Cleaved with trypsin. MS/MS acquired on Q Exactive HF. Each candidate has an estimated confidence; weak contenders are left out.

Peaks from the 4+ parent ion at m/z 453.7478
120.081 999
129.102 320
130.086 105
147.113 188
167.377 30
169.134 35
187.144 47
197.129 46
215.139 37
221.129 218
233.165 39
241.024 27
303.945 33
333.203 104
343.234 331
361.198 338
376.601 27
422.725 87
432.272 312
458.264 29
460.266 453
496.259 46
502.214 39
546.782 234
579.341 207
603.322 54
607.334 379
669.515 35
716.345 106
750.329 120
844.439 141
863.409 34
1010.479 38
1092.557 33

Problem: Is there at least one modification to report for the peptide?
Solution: Negative.

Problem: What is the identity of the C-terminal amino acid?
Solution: Lysine [K].

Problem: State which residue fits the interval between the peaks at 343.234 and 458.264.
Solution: A gap of 115.030 fits aspartate (D), residue mass 115.027.

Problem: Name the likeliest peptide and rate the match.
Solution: RGFVFITFKEEDPVK
Est. probability: 0.99

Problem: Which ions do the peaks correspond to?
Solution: imm(F) at 120.081; b4 at 460.266; b5 at 607.334; b3 at 361.198; y3 at 343.234; y1-18 at 129.102; a4 at 432.272; y9^2 at 546.782; a5 at 579.341; y1 at 147.113; y7 at 844.439; y6 at 716.345; y1-17 at 130.086; a3 at 333.203; y7^2 at 422.725; y10^2 at 603.322; int IT-28 at 187.144; y8^2 at 496.259; int PV at 197.129; int KEED at 502.214; int IT at 215.139; int PV-28 at 169.134; y9 at 1092.557; y4 at 458.264

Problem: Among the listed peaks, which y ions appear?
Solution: y1, y3, y4, y6, y7, y8, y9 and y10.

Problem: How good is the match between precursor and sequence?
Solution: Compared with the calculated m/z (453.7477), the error amounts to +0.2 ppm.